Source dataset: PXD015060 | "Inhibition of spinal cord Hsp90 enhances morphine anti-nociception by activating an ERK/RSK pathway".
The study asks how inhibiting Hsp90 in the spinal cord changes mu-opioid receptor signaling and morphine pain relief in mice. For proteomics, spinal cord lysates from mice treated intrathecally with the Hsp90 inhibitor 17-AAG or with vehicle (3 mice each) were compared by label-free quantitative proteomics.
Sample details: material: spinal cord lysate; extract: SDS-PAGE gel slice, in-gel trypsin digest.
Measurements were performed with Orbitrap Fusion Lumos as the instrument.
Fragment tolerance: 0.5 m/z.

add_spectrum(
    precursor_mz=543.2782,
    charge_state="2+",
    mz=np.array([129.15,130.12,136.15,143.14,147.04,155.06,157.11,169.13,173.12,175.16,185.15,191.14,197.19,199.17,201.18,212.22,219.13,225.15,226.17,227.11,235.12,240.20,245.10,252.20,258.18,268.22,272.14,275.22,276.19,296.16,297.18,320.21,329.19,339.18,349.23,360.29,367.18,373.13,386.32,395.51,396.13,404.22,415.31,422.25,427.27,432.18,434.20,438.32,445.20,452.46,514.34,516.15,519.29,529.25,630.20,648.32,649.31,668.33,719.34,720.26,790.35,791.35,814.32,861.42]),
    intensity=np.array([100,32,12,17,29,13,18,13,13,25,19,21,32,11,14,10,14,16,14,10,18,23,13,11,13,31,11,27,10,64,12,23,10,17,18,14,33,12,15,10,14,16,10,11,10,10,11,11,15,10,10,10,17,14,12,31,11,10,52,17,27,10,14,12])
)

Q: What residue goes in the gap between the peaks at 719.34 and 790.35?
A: The separation is 71.01, consistent with alanine (A) at residue mass 71.04.

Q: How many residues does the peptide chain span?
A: It has 10 residues.

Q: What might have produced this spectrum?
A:
1. [Ammonia-loss]-QLAAAEDEKK, firm, 99%

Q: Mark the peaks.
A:
ion	m/z
y1+	147.04
y2+	275.22
y3+	404.22
y4+	519.29
y5+	648.32
y6+	719.34
y6++	360.29
y7+	790.35
y8+	861.42
b2+	225.15
b3+	296.16
b4+	367.18
b5+	438.32
y1-H2O+	129.15
y2-NH3+	258.18
b4-H2O+	349.23
a2+	197.19
a3+	268.22
a4+	339.18
y5+ isotope	649.31
y6+ isotope	720.26
y7+ isotope	791.35

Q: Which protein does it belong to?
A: Protein bicaudal D homolog 1 (Bicd1, Q8BR07), residues 765 to 774; number of other genes with the same peptide: 1.

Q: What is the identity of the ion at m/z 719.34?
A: At m/z 719.34: y6+, corresponding to the last 6 residues (AEDEKK), charge 1+.

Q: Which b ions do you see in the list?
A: b2, b3, b4 and b5.